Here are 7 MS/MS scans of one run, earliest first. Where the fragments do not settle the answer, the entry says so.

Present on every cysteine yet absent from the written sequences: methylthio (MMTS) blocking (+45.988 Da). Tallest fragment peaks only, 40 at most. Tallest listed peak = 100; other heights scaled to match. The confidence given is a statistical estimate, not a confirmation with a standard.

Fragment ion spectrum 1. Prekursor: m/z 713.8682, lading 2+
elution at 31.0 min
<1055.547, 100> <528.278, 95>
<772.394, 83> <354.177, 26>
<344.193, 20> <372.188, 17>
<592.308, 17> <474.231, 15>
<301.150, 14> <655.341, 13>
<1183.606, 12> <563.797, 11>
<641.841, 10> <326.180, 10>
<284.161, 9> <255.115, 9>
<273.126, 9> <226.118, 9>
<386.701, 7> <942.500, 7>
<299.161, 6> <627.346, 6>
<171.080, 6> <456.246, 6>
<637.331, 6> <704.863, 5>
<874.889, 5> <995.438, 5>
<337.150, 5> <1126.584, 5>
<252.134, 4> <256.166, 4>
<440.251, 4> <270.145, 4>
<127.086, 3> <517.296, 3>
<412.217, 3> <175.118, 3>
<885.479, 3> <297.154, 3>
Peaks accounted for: y(1)+ 175.118 | b(3)-H2O+ 226.118 | P(+15.99)GI internal 284.161 | b(4)+ 301.150 | a(5)+ 344.193 | b(5)-H2O+ 354.177 | b(5)+ 372.188 | y(7)++ 386.701 | P(+15.99)GKP(+15.99) internal 412.217 | y(4)+ 474.231 | y(10)++ 528.278 | y(11)++ 563.797 | y(12)++ 592.308 | a(8)+ 627.346 | b(8)-H2O+ 637.331 | y(13)++ 641.841 | b(8)+ 655.341 | precursor-H2O++ 704.863 | y(7)+ 772.394 | y(8)+ 885.479 | y(9)+ 942.500 | y(10)+ 1055.547 | y(11)+ 1126.584 | y(12)+ 1183.606
Best hit: GSVGAP(+15.99)GIP(+15.99)GKP(+15.99)GER (prob. 75%) or anything else (prob. 25%)
Observed mass: 1425.722 Da

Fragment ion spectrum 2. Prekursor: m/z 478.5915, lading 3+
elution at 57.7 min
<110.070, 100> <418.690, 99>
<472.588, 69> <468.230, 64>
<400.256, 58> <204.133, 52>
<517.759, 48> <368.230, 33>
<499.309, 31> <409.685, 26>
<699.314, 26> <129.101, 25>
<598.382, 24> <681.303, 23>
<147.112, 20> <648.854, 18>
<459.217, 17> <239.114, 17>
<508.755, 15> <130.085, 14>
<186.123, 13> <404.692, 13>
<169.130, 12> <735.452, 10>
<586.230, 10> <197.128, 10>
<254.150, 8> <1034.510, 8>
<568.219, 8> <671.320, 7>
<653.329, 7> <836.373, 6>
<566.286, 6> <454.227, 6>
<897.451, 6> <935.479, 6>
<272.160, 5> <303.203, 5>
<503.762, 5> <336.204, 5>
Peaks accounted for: immonium H 110.070 | y(1)-H2O+ 129.101 | y(1)-NH3+ 130.085 | y(1)+ 147.112 | y(2)-H2O+ 186.123 | VP internal 197.128 | y(2)+ 204.133 | b(2)+ 239.114 | PVG internal 254.150 | y(3)+ 303.203 | HVV internal 336.204 | y(7)++ 368.230 | y(4)+ 400.256 | b(7)-H2O++ 409.685 | b(7)++ 418.690 | b(8)-H2O++ 459.217 | precursor-H2O+++ 472.588 | b(9)-H2O++ 508.755 | b(9)++ 517.759 | b(10)++ 566.286 | b(5)-H2O+ 568.219 | b(5)+ 586.230 | y(12)++ 648.854 | a(6)+ 671.320 | b(6)-H2O+ 681.303 | b(6)+ 699.314 | y(7)+ 735.452 | b(7)+ 836.373 | b(9)+ 1034.510
Best hit: HTMESLHVVPVGK (prob. 75%) or anything else (prob. 25%)
Observed mass: 1432.753 Da

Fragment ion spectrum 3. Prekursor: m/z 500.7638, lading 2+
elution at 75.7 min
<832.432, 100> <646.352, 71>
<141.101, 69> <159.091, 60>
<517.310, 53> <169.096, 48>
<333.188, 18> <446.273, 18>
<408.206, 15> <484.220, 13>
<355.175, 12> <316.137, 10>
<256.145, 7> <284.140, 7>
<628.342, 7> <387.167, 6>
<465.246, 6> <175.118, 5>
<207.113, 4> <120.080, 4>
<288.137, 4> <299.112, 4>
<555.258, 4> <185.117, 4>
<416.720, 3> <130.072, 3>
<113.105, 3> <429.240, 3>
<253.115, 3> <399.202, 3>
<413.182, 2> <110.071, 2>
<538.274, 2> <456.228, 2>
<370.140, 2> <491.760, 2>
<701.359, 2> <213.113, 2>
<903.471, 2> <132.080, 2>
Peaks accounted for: a(2)+ 141.101 | immonium W 159.091 | b(2)+ 169.096 | y(1)+ 175.118 | y(3)+ 333.188 | b(3)+ 355.175 | AWE internal 387.167 | y(7)-NH3++ 408.206 | y(7)++ 416.720 | y(4)+ 446.273 | a(4)+ 456.228 | b(4)+ 484.220 | precursor-H2O++ 491.760 | y(5)+ 517.310 | b(5)+ 555.258 | y(6)-H2O+ 628.342 | y(6)+ 646.352 | y(7)+ 832.432 | y(8)+ 903.471
Best hit: (+26.02)-AAWEALGTR (prob. 85%) or anything else (prob. 15%)
Calculated monoisotopic mass: 999.5138 Da
Mass error: -0.7 ppm
Intensity explained: 87%
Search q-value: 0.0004
Observed mass: 999.513 Da

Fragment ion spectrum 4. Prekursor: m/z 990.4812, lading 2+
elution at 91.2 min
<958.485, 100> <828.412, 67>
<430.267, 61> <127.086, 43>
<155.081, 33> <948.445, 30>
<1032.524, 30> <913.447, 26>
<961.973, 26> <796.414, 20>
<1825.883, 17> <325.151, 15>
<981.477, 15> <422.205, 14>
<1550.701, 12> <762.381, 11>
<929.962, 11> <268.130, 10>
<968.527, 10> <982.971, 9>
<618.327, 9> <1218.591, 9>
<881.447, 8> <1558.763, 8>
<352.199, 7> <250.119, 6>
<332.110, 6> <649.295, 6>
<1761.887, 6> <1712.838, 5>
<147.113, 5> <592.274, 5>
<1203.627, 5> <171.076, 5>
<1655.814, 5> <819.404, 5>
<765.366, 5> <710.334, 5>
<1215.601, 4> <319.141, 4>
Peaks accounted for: a(2)+ 127.086 | y(1)+ 147.113 | b(2)+ 155.081 | P(+15.99)G internal 171.076 | b(3)-H2O+ 250.119 | b(3)+ 268.130 | b(4)+ 325.151 | b(5)+ 422.205 | y(4)+ 430.267 | b(7)+ 592.274 | y(6)+ 618.327 | b(8)+ 649.295 | b(9)+ 762.381 | y(7)+ 765.366 | y(17)-CH4SO++ 796.414 | b(10)+ 819.404 | y(17)++ 828.412 | y(19)-CH4SO++ 881.447 | y(19)++ 913.447 | b(11)+ 948.445 | precursor-CH4SO++ 958.485 | y(20)++ 961.973 | y(10)-CH4SO+ 968.527 | precursor-H2O++ 981.477 | y(10)+ 1032.524 | b(14)+ 1215.601 | y(12)+ 1218.591 | b(17)+ 1550.701 | y(16)+ 1558.763 | y(17)+ 1655.814 | y(18)+ 1712.838 | y(19)-CH4SO+ 1761.887 | y(19)+ 1825.883
Best hit: GPP(+15.99)GPP(+15.99)GGLGEPGLM(+15.99)GMP(+15.99)GLK (prob. 70%) or anything else (prob. 30%)
Observed mass: 1978.948 Da

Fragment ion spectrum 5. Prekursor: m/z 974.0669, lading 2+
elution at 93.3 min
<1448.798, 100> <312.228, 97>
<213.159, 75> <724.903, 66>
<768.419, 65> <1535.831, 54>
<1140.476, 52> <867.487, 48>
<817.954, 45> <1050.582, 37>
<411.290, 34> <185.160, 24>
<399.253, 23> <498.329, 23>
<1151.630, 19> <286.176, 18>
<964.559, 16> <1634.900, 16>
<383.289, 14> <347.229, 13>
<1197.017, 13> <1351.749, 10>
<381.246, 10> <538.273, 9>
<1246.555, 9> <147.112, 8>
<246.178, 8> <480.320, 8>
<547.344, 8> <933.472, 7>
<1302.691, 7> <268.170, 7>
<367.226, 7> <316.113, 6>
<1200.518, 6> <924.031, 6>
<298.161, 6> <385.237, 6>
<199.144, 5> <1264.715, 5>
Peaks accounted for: y(1)+ 147.112 | VV internal 199.144 | b(2)+ 213.159 | y(2)+ 246.178 | VVS internal 286.176 | b(3)+ 312.228 | y(3)+ 347.229 | b(5)-H2O+ 480.320 | b(5)+ 498.329 | y(5)+ 547.344 | y(13)++ 724.903 | y(14)++ 768.419 | y(15)++ 817.954 | y(16)++ 867.487 | y(17)++ 924.031 | precursor-H2O++ 964.559 | y(9)+ 1050.582 | y(10)+ 1151.630 | y(11)+ 1264.715 | y(12)+ 1351.749 | y(13)+ 1448.798 | y(14)+ 1535.831 | y(15)+ 1634.900
Best hit: VIVVSPSLTPYKDTVTVK via the M+1 peak (prob. 99%)
Calculated monoisotopic mass: 1945.1136 Da
Intensity explained: 76%
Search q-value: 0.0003
Observed mass: 1946.119 Da (M+1 peak)

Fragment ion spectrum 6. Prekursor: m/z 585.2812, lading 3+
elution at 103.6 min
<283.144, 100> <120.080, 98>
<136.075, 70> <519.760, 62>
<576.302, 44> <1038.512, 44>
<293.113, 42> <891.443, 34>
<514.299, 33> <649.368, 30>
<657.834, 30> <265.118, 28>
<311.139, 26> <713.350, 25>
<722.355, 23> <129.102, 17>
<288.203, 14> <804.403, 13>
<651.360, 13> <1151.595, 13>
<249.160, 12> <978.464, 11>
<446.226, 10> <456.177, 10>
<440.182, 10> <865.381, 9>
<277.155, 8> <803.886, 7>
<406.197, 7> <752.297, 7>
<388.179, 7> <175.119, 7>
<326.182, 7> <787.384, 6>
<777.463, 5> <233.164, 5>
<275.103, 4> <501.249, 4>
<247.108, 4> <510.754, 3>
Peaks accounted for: immonium F 120.080 | immonium Y 136.075 | y(1)+ 175.119 | YL-CO internal 249.160 | YE-CO internal 265.118 | YE-H2O internal 275.103 | YL internal 277.155 | a(2)+ 283.144 | y(2)+ 288.203 | YE internal 293.113 | b(2)+ 311.139 | y(5)++ 326.182 | EYL internal 406.197 | b(3)+ 440.182 | y(7)++ 446.226 | YEY internal 456.177 | LFSH(+15.99) internal 501.249 | y(8)-H2O++ 510.754 | y(4)+ 514.299 | y(8)++ 519.760 | y(9)++ 576.302 | y(5)+ 651.360 | y(10)++ 657.834 | y(11)-H2O++ 713.350 | y(11)++ 722.355 | y(6)-NH3+ 787.384 | y(12)++ 803.886 | y(7)+ 891.443 | y(8)+ 1038.512 | y(9)+ 1151.595
Best hit: FYEYLFSH(+15.99)HPELR (prob. 75%) or anything else (prob. 25%)
Observed mass: 1752.822 Da

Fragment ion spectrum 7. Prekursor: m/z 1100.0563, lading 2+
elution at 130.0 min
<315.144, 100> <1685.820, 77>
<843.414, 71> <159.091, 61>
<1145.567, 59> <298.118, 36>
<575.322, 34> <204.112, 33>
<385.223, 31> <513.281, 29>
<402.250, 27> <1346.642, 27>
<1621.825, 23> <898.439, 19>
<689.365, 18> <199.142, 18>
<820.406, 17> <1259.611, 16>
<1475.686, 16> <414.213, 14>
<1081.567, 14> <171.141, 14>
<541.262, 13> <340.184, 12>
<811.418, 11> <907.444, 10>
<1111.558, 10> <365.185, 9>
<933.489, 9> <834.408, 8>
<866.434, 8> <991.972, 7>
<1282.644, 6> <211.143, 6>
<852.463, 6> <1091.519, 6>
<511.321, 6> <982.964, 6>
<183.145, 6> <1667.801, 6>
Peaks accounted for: immonium W 159.091 | b(2)+ 199.142 | PL internal 211.143 | WQ internal 315.144 | PLE internal 340.184 | y(3)+ 365.185 | b(3)+ 385.223 | VWQ internal 414.213 | y(5)-CH4SO+ 511.321 | b(4)+ 513.281 | PLESN internal 541.262 | y(5)+ 575.322 | y(6)+ 689.365 | y(15)-CH4SO++ 811.418 | y(7)+ 820.406 | y(15)-H2O++ 834.408 | y(15)++ 843.414 | b(7)+ 852.463 | y(16)-H2O++ 898.439 | y(16)++ 907.444 | y(8)+ 933.489 | y(17)-NH3++ 991.972 | y(10)-CH4SO+ 1081.567 | y(10)+ 1145.567 | y(11)+ 1259.611 | y(12)-CH4SO+ 1282.644 | y(12)+ 1346.642 | y(13)+ 1475.686 | y(15)-CH4SO+ 1621.825 | y(15)-H2O+ 1667.801 | y(15)+ 1685.820
Best hit: VVWQPLESNPDIMNPLM(+15.99)AK via the M+1 peak (prob. 98%)
Calculated monoisotopic mass: 2197.0911 Da
Intensity explained: 84%
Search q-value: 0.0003
Observed mass: 2198.098 Da (M+1 peak)

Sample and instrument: The biological source of the sample is Heligmosomoides polygyrus bakeri. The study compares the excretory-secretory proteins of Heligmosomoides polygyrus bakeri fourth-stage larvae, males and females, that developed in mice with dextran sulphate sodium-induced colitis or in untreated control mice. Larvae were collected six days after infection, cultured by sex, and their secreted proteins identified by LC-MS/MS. The sample: material: excretory-secretory products; time: L4 stage (6 days post infection). enzyme=trypsin. Source instrument: LTQ Orbitrap Elite.